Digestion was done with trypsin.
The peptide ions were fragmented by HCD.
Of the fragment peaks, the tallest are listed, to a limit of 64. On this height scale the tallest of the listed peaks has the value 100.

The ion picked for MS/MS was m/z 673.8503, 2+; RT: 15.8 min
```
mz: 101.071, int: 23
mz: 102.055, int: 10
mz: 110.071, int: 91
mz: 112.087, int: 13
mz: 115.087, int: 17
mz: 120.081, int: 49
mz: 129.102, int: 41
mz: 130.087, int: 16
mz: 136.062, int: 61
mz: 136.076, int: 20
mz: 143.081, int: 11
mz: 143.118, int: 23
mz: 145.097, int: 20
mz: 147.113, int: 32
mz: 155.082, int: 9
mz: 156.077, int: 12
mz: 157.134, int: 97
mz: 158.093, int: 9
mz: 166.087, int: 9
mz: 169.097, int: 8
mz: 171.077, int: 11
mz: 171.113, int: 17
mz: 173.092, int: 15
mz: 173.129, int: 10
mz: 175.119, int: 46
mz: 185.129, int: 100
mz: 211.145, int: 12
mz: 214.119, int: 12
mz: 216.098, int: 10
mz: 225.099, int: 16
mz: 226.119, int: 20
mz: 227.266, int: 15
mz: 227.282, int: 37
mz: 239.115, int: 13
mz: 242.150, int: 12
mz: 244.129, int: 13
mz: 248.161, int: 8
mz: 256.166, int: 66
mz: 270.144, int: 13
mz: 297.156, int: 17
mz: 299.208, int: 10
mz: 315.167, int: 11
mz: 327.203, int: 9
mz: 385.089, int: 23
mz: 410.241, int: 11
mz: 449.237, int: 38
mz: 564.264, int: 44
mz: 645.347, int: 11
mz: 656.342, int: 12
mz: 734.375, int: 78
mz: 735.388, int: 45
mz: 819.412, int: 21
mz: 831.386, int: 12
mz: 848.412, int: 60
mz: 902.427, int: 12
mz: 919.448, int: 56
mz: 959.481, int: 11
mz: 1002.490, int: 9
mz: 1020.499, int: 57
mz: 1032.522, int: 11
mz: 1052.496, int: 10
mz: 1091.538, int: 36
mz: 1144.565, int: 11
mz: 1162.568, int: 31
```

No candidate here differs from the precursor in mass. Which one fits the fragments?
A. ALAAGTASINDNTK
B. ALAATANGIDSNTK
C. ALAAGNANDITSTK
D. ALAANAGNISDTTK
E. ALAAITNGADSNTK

Answer: B

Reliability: confident
Fragment matches: internal AA-28 (115.087), y1-18 (129.102), y1-17 (130.087), internal AA (143.081), internal GI-28 (143.118), internal AT-28 (145.097), y1 (147.113), internal AT-18 (155.082), a2 (157.134), internal GI (171.113), internal AT (173.092), b2 (185.129), internal NT (216.098), internal AAT-18 (226.119), internal AAT (244.129), y2 (248.161), b3 (256.166), a4 (299.208), internal AATA (315.167), b4 (327.203), b5-18 (410.241), y4 (449.237), y5 (564.264), y7 (734.375), y8-17 (831.386), y8 (848.412), y9-17 (902.427), y9 (919.448), y10-18 (1002.490), y10 (1020.499), y11 (1091.538), y12-18 (1144.565), y12 (1162.568)